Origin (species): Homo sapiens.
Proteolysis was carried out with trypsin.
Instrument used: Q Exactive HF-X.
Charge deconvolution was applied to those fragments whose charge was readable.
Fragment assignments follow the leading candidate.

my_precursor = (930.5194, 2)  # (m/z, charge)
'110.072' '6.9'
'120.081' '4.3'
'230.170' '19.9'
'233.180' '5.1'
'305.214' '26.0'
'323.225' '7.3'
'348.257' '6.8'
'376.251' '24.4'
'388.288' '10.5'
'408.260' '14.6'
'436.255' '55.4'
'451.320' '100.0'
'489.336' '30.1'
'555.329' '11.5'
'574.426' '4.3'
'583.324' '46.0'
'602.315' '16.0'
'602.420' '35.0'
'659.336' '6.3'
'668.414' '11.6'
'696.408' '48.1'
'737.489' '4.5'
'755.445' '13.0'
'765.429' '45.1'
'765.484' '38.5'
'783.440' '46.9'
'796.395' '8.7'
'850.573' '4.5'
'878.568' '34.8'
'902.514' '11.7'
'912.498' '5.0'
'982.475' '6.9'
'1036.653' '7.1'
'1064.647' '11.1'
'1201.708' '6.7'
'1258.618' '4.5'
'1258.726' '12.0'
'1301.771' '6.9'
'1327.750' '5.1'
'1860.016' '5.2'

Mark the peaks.
451.320 -> y1 +K[TMTpro] | 602.315 -> y2 +C[Trioxidation] | 659.336 -> y3 +G | 796.395 -> y4 +H | 982.475 -> y5 +W | 1258.618 -> y7 +YL | 376.251 -> b1 +[TMTpro]-A | 489.336 -> b2 +L | 602.420 -> b3 +I | 765.484 -> b4 +Y | 878.568 -> b5 +L | 1064.647 -> b6 +W | 1201.708 -> b7 +H | 1258.726 -> b8 +G | 348.257 -> a1 | 574.426 -> a3 | 737.489 -> a4 | 850.573 -> a5 | 1036.653 -> a6 | 110.072 -> imm(H) | 305.214 -> intact tag

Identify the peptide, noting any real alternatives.
[TMTpro]-ALIYLWHGC[Trioxidation]K[TMTpro]
Certainty: 90%